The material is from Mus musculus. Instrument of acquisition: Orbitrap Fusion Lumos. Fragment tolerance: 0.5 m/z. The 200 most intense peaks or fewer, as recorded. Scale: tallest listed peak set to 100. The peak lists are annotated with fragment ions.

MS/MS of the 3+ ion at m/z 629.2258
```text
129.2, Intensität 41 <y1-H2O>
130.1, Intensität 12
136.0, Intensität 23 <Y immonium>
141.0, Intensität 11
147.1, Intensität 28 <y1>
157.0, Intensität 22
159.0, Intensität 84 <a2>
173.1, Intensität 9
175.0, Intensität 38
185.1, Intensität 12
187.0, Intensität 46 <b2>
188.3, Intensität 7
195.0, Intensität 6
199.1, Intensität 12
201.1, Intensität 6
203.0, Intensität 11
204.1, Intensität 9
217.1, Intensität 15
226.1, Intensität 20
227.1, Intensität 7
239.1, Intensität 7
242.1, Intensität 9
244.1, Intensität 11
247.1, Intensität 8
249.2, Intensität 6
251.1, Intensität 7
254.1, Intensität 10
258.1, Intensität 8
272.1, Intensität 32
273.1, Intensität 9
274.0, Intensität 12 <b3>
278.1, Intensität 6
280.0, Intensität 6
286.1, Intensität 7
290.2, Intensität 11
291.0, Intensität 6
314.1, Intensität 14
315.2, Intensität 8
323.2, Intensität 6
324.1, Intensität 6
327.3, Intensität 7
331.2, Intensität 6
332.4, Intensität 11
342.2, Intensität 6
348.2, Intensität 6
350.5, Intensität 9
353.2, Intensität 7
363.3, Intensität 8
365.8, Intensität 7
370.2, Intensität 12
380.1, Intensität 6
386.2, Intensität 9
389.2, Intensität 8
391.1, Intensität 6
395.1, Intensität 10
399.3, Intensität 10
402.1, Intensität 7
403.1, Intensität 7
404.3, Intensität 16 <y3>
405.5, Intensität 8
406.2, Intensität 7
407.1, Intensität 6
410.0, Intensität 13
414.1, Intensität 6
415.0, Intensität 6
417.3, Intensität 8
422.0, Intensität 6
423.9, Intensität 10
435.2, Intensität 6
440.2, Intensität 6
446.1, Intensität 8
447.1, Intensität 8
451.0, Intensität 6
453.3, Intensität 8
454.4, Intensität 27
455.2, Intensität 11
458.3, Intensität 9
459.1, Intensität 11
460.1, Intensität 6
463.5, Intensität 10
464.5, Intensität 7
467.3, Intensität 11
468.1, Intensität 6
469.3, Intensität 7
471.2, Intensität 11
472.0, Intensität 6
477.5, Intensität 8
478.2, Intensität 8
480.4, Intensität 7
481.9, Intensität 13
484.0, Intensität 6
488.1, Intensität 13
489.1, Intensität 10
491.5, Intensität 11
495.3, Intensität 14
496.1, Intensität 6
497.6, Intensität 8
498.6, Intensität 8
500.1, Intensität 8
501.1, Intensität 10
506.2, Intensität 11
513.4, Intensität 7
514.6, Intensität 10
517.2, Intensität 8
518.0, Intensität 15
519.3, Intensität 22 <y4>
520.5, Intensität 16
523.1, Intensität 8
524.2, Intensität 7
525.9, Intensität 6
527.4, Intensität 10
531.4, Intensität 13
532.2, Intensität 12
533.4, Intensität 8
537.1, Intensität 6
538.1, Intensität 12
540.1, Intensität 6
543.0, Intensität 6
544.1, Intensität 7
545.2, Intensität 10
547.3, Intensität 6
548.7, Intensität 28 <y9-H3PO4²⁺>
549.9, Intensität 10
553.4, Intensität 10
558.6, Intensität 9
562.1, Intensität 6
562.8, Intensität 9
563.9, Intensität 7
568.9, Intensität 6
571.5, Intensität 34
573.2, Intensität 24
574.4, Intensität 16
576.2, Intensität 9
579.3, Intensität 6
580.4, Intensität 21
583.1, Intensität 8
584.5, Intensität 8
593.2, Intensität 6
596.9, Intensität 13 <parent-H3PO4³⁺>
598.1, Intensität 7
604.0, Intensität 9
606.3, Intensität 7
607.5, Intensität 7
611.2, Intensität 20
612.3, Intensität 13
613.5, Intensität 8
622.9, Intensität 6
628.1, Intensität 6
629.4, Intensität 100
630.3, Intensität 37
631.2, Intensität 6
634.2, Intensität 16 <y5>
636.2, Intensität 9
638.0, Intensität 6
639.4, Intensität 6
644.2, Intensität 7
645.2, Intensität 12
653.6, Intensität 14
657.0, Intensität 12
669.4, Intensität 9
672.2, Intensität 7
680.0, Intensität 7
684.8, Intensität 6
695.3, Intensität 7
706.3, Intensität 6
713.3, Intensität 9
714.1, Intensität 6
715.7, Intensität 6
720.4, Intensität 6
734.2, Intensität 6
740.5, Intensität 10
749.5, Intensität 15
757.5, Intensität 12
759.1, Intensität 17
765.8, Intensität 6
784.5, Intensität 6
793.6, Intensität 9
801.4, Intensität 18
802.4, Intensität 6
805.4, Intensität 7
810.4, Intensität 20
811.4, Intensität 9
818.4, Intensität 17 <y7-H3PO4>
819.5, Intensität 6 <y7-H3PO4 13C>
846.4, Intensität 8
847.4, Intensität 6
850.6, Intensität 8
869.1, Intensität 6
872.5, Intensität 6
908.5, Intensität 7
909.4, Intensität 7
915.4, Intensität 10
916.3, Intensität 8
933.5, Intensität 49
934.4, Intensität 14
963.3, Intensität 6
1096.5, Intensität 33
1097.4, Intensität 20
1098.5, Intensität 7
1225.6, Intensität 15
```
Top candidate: DASSDSEYDS[Phospho]DDDRTK, probability 99%
Modifications: phosphorylation on S10
Elemental formula: C69H105N20O40P
Calculated mass: 1884.6535 Da
From protein: Eukaryotic translation initiation factor 5B (Eif5b, Q05D44)
Residues: 582-597
Species: Mus musculus
Neutral mass: 1884.656 Da
Stretches of unproven order: D1-A2, S4-D11, R14-T15